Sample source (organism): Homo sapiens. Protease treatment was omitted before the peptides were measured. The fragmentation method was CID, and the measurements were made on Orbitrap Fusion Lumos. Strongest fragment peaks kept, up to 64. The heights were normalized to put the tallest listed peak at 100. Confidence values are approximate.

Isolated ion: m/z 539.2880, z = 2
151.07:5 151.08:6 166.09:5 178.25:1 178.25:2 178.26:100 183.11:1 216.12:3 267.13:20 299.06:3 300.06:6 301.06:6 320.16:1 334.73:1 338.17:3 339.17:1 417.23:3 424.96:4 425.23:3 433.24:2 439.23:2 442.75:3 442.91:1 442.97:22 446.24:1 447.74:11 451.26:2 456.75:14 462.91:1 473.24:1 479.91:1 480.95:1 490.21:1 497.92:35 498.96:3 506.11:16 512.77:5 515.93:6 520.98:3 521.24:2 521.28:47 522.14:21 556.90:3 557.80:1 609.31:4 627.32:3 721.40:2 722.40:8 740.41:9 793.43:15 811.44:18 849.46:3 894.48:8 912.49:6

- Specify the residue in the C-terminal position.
  Phenylalanine (F)

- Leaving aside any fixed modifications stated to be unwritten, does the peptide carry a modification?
  None.

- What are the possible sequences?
  EVQNRIATF
Confidence: 0.99

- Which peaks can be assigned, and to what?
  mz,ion
166.09,y1
267.13,y2
338.17,y3
451.26,y4
721.40,y6
849.46,y7
425.23,y7++
627.32,b5
740.41,b6
811.44,b7
912.49,b8
456.75,b8++
320.16,y3-H2O
433.24,y4-H2O
339.17,b3-H2O
609.31,b5-H2O
722.40,b6-H2O
793.43,b7-H2O
894.48,b8-H2O
447.74,b8-H2O++